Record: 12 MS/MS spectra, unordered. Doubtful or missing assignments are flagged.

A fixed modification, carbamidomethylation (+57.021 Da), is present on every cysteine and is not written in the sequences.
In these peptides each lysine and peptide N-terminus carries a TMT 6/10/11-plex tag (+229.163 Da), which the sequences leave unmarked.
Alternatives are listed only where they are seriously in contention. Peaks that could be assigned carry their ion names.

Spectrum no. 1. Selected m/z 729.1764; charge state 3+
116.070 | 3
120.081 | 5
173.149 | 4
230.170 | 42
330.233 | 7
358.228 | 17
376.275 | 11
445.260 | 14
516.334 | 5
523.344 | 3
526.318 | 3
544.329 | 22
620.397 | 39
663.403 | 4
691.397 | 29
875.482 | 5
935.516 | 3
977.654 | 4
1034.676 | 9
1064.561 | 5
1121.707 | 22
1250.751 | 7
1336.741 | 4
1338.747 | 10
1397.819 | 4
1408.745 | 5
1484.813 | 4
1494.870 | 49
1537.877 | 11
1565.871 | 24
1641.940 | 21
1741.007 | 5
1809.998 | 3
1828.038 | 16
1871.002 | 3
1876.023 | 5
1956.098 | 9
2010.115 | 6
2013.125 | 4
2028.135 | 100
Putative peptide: unknown

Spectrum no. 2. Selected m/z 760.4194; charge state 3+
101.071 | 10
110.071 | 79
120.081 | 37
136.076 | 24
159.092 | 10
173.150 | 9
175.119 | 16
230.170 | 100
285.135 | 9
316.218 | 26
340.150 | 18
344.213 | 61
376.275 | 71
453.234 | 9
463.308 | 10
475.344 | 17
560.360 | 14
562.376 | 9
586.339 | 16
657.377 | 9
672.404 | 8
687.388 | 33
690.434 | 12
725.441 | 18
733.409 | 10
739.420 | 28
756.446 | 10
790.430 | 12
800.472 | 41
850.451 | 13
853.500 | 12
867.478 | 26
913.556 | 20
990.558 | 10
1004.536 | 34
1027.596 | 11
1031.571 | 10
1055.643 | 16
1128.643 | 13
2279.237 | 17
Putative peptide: no peptide assigned

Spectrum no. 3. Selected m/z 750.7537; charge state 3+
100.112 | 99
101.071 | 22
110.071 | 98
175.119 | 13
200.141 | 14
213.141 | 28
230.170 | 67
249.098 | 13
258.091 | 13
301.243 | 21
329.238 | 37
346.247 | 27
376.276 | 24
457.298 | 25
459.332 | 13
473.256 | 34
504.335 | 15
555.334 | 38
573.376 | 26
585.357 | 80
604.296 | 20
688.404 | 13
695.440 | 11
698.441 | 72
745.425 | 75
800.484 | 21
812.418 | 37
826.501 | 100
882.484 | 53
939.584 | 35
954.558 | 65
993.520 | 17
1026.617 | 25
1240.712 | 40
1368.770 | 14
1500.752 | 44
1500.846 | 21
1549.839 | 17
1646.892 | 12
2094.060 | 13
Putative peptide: unassigned

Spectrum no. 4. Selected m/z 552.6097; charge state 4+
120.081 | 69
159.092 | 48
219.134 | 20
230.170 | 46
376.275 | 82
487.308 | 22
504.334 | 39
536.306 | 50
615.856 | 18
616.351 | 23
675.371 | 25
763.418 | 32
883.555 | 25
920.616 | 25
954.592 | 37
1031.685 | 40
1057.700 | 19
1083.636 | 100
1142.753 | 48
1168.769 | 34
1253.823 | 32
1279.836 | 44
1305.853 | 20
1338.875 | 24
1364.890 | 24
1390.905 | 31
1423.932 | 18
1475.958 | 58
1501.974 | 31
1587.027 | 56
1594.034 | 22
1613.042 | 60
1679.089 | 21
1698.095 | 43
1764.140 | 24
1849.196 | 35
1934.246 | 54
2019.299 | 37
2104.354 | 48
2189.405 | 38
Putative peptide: not identified

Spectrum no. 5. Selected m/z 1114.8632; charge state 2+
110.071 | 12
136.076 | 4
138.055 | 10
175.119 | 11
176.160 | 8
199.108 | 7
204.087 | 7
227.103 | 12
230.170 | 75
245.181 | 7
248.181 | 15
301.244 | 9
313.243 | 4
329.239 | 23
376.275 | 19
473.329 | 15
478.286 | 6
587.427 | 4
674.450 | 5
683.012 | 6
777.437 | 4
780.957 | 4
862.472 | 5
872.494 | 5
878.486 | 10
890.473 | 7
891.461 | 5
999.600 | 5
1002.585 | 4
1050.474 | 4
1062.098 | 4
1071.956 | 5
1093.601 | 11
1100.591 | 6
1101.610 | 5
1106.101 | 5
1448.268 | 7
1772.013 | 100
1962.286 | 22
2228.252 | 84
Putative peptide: no confident match

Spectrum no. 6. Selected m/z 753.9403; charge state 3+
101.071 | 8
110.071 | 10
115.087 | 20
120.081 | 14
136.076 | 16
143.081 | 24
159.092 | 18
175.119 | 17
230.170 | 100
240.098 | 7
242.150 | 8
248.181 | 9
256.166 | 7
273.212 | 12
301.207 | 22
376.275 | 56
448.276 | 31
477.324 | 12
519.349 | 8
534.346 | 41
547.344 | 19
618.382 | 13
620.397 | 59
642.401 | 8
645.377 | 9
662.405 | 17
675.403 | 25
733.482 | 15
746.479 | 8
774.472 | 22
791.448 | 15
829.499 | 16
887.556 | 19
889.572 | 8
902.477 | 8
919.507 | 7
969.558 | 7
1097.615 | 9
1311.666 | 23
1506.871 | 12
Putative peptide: no peptide assigned

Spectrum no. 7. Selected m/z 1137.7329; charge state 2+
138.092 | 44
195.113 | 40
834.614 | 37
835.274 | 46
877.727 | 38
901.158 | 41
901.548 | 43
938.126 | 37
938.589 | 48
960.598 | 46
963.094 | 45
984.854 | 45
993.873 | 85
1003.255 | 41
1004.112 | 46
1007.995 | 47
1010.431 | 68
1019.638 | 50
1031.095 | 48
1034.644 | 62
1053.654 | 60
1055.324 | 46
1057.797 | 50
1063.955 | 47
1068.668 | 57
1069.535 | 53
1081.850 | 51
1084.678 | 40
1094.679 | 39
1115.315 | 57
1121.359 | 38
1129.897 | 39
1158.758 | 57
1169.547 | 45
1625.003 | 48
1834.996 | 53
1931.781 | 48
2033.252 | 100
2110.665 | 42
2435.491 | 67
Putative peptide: unknown

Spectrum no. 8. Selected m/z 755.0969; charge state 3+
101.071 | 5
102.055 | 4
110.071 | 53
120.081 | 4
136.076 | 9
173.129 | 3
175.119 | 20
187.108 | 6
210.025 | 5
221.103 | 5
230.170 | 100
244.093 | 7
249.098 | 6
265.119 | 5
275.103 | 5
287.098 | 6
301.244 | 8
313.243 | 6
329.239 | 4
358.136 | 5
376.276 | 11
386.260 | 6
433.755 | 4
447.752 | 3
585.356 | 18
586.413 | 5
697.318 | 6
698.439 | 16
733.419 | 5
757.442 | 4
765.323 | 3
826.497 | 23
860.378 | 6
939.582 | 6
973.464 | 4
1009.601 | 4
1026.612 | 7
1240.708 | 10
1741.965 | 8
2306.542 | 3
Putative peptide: no confident match

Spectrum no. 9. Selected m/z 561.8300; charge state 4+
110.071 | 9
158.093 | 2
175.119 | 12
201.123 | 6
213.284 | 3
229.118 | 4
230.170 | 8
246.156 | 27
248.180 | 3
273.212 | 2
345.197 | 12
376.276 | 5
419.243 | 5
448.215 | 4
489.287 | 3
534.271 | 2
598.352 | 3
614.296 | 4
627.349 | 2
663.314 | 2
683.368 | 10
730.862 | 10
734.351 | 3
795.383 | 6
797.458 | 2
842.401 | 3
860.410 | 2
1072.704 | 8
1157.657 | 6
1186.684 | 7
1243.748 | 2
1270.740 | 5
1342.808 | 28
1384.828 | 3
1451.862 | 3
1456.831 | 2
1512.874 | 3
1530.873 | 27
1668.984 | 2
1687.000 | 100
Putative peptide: no confident match

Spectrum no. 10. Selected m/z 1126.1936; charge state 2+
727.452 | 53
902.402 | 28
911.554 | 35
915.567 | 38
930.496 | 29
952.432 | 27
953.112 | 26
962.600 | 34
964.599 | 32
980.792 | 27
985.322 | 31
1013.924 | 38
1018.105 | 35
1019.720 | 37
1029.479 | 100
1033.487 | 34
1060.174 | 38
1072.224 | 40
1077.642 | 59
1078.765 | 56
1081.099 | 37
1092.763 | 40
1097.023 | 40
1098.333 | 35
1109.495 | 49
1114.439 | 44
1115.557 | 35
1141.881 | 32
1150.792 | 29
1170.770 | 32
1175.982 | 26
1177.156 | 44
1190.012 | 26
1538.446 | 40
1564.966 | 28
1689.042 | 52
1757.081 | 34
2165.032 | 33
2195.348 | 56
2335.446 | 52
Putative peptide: no confident match

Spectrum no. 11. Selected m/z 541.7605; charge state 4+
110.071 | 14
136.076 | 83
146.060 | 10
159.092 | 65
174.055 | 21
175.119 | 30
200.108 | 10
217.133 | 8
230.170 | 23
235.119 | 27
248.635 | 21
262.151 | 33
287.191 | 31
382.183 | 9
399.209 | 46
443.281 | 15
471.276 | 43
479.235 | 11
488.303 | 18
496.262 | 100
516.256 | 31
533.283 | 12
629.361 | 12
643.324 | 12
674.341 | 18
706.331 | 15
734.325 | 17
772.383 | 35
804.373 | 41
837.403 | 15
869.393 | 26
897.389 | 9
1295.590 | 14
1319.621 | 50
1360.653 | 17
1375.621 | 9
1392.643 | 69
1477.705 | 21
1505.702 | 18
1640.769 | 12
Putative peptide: none found

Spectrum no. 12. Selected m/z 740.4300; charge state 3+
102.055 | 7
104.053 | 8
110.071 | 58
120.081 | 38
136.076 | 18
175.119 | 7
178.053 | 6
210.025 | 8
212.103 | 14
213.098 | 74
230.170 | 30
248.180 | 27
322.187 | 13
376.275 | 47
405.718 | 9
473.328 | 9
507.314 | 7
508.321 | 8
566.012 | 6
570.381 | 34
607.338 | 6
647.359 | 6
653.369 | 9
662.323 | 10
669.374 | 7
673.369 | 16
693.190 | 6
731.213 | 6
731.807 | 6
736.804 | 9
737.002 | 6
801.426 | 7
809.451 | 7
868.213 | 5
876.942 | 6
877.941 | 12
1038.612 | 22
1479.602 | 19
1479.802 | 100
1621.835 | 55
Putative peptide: not identified

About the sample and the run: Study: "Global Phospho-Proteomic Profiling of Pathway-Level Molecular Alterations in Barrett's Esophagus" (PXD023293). Species sampled: Homo sapiens. Digestion of the proteins employed trypsin. Spectra from Q Exactive HF-X. Peaks come from MaxQuant's processed lists, in which most multiply charged fragments are given as 1+.